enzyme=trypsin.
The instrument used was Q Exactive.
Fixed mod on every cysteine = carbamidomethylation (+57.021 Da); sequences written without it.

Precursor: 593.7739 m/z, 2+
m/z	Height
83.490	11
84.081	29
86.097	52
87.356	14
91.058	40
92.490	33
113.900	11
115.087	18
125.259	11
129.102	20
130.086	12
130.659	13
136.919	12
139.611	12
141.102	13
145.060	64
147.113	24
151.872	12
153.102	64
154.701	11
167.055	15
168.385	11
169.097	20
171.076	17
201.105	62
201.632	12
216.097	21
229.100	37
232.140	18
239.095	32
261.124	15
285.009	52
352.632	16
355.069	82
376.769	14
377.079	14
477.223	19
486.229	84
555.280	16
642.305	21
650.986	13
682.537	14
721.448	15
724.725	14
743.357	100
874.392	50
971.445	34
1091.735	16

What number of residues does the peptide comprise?
Its length is 12 residues.

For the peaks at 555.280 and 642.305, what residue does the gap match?
The spacing of 87.025 matches serine (S), whose residue mass is 87.032.

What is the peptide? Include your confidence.
SGAPMTSSSSFK, probability 99%

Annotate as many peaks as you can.
84.08  imm. K-NH3
129.10  y1-H2O
130.09  y1-NH3
145.06  b2
147.11  y1
216.10  b3
477.22  y9-H2O^2
486.23  y9^2
555.28  y5
642.31  y6
743.36  y7
874.39  y8
971.45  y9

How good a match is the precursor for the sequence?
With a calculated m/z of 593.7741, the error comes to -0.3 ppm.